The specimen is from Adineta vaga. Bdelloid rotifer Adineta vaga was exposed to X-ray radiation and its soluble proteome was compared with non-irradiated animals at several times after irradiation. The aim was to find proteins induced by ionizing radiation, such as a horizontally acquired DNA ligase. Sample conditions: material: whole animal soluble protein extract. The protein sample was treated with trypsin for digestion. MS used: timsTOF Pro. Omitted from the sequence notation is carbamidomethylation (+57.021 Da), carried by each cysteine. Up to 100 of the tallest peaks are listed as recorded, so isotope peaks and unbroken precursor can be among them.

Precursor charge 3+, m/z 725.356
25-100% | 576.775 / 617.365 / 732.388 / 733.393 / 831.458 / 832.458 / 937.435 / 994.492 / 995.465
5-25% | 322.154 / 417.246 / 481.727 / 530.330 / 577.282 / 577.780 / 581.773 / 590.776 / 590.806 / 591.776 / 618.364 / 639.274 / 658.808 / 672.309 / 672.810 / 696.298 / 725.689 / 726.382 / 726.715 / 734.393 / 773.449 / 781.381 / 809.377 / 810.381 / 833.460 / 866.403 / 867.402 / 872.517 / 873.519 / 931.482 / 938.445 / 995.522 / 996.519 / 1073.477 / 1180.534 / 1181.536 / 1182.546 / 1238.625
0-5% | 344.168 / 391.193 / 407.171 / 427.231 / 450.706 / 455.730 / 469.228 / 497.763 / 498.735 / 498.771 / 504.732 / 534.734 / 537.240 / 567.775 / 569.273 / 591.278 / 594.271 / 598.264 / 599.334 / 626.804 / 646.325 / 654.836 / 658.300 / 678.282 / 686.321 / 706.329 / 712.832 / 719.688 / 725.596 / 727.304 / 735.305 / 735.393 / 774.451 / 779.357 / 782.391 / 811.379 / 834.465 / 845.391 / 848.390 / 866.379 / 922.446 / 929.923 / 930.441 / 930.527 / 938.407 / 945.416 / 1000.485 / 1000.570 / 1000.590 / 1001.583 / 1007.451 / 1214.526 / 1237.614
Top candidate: LEHDGSGIGAGWYVDSVE[Methyl]VR[Methyl]
How sure: 60%
Neutral mass: 2173.046 Da
Labelled peaks: {"732.388": "y(6)", "831.458": "y(7)", "733.393": "y(6) 13C", "832.458": "y(7) 13C", "617.365": "y(5)", "937.435": "b(10)", "1180.534": "b(12)", "809.377": "b(8)", "866.403": "b(9)", "938.445": "b(10) 13C", "590.776": "b(12)²⁺", "618.364": "y(5) 13C", "833.460": "y(7) 13C2", "810.381": "b(8) 13C", "1181.536": "b(12) 13C", "696.298": "b(7)", "672.309": "b(13)²⁺", "639.274": "b(6)", "867.402": "b(9) 13C", "781.381": "a(8)", "581.773": "b(12)-H2O²⁺", "1182.546": "b(12) 13C2", "672.810": "b(13)²⁺ 13C", "734.393": "y(6) 13C2", "590.806": "y(9)²⁺", "530.330": "y(4)", "735.393": "y(6) 13C3", "469.228": "b(10)²⁺", "497.763": "y(8)²⁺", "1237.614": "y(10)", "834.465": "y(7) 13C3", "779.357": "b(15)²⁺", "678.282": "b(7)-H2O", "719.688": "precursor-NH3³⁺", "591.278": "b(12)²⁺ 13C", "654.836": "y(11)²⁺", "646.325": "y(11)-NH3²⁺", "407.171": "int. GWY", "848.390": "b(9)-H2O", "712.832": "b(14)-H2O²⁺", "811.379": "b(8) 13C2"}